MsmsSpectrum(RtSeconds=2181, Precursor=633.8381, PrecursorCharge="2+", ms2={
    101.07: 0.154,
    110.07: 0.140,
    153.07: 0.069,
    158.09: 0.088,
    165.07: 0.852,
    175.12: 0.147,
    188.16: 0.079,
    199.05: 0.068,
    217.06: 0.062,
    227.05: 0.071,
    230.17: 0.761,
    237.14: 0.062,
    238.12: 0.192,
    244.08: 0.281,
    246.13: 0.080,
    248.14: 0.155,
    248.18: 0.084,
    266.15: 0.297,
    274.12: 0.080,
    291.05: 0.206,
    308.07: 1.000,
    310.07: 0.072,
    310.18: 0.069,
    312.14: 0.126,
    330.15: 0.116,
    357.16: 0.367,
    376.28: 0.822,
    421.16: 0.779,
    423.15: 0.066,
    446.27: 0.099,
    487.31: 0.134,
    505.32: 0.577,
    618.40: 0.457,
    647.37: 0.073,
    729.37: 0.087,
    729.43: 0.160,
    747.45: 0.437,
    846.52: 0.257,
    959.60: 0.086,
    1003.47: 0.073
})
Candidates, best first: {"M[Oxidation]C[Carbamidomethyl]LVEIEK[TMT6plex]": "99%"}
Modifications: oxidation on M1, carbamidomethylation on C2 and a TMT 6/10/11-plex tag on K8
Formula: C51[13C]4H96N11[15N]O17S2
Explained intensity: 64%
Cleavages seen: 6 of 7
Protein match: NADH-ubiquinone oxidoreductase 75 kDa subunit, mitochondrial (Ndufs1, Q91VD9)
Location: 77-84
Precursor neutral mass: 1265.662 Da
Marked peaks: 376.28 y1 | 505.32 y2 | 618.40 y3 | 747.45 y4 | 846.52 y5 | 959.60 y6 | 308.07 b2 | 421.16 b3 | 487.31 y2-H2O | 729.43 y4-H2O | 244.08 b2-CH4SO | 357.16 b3-CH4SO | 246.13 int C[Carbamidomethyl]L-CO | 274.12 int C[Carbamidomethyl]L | 230.17 cleaved tag

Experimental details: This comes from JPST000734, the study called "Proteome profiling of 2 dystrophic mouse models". The sample derives from Mus musculus. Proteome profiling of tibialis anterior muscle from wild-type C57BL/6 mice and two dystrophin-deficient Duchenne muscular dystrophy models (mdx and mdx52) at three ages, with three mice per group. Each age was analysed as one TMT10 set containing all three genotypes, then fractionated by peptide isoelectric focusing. The sample: strain: C57BL/6 background; material: tibialis anterior muscle; health: mixed: healthy and Duchenne muscular dystrophy models; time: 80 weeks of age; multiplexed genotypes: wild type, mdx, mdx52 (3 mice each); fraction: IEF fraction 61. Cleaved with trypsin. The instrument in this experiment was Q Exactive; ions were fragmented by HCD.